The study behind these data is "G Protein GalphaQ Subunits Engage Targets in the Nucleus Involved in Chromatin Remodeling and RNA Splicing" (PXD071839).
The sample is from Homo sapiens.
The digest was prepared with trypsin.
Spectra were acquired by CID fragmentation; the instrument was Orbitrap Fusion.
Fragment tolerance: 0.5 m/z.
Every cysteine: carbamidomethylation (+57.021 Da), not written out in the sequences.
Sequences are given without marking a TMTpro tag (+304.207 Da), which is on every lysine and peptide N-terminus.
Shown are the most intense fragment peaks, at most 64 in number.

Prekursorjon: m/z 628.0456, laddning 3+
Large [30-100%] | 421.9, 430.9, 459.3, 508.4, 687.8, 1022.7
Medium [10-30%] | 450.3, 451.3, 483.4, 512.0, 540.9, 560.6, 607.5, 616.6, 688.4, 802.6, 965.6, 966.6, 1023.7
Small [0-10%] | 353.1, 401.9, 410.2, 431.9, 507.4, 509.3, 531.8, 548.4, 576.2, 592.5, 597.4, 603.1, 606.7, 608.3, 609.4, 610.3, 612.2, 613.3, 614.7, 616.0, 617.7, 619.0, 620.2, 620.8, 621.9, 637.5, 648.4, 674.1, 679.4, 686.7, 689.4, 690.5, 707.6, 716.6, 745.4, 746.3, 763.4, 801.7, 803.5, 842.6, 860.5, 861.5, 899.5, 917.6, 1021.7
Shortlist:
1. TGILLYGPPGTGK, probability 99%
Calculated mass: 1881.1221 Da
Precursor mass error: -3.8 ppm
Explained intensity: 75%
Bond coverage: 8 of 12
Protein match: Peroxisomal ATPase PEX1 (PEX1, O43933)
Location: 875-887
Residues whose order the peaks leave open: T1-L4, P9-G10
Ion assignments: b5++ (401.9); y6-H2O++ (421.9); y6++ (430.9); y7-H2O++ (450.3); y1 (451.3); y7++ (459.3); b6++ (483.4); y2 (508.4); y2 13C (509.3); b7++ (512.0); y8++ (540.9); a3 (548.4); b8++ (560.6); y9++ (597.4); y3 (609.4); y3 13C (610.3); y4-H2O (648.4); b11++ (687.8); y5 (763.4); b5 (802.6); b5 13C (803.5); y6 (860.5); y6 13C (861.5); y7 (917.6); b6 (965.6); b6 13C (966.6); b7 (1022.7); b7 13C (1023.7)